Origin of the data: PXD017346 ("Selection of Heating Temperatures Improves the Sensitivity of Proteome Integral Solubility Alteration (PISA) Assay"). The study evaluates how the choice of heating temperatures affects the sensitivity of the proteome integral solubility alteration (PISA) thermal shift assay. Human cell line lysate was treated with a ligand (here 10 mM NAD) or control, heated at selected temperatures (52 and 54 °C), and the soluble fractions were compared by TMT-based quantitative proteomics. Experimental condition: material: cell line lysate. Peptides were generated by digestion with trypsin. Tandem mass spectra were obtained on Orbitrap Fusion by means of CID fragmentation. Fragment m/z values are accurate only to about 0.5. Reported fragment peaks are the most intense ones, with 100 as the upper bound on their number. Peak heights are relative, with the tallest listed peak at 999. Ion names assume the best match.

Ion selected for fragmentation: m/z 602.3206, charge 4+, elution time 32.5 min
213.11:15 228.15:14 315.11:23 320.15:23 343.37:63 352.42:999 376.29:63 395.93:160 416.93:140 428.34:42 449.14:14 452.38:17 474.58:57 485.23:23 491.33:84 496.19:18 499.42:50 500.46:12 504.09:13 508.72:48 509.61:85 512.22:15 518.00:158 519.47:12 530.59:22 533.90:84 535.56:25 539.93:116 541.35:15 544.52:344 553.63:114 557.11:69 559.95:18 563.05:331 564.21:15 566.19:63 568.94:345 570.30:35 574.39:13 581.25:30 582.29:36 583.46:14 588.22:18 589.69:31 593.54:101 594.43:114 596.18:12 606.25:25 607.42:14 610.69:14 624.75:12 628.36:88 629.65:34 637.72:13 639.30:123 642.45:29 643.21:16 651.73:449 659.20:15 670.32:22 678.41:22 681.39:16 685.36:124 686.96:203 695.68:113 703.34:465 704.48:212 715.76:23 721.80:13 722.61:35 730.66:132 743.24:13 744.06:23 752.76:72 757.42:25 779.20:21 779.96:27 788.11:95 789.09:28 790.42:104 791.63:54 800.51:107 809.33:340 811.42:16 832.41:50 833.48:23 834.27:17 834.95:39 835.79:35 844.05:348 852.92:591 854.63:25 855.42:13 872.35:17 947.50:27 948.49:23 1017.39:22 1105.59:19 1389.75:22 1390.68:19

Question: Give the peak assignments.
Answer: y1 at 376.29, y2 at 491.33, y3 at 606.25, y4 at 703.34, y4²⁺ at 352.42, y5 at 790.42, y5²⁺ at 395.93, y7 at 1017.39, y7²⁺ at 509.61, y9²⁺ at 594.43, y10²⁺ at 651.73, y11²⁺ at 686.96, y12²⁺ at 730.66, y13²⁺ at 788.11, b2 at 428.34, b3 at 499.42, b4 at 628.36, b5 at 685.36, b6 at 832.41, b6²⁺ at 416.93, b7 at 947.50, b8²⁺ at 518.00, b9²⁺ at 553.63, b11²⁺ at 639.30, b12 at 1389.75, b12²⁺ at 695.68, b14²⁺ at 809.33, b15²⁺ at 852.92, b9-H2O²⁺ at 544.52, b3 iso1 at 500.46, y4 iso1 at 704.48, b6 iso1 at 833.48, b12 iso1 at 1390.68

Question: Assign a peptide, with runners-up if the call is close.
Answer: [+229.1629]-VVAEGFDSANGINISPDDK[+229.1629] (0.99)

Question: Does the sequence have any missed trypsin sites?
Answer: No missed sites.

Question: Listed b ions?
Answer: b2, b3, b4, b5, b6, b7, b8, b9, b11, b12, b14 and b15.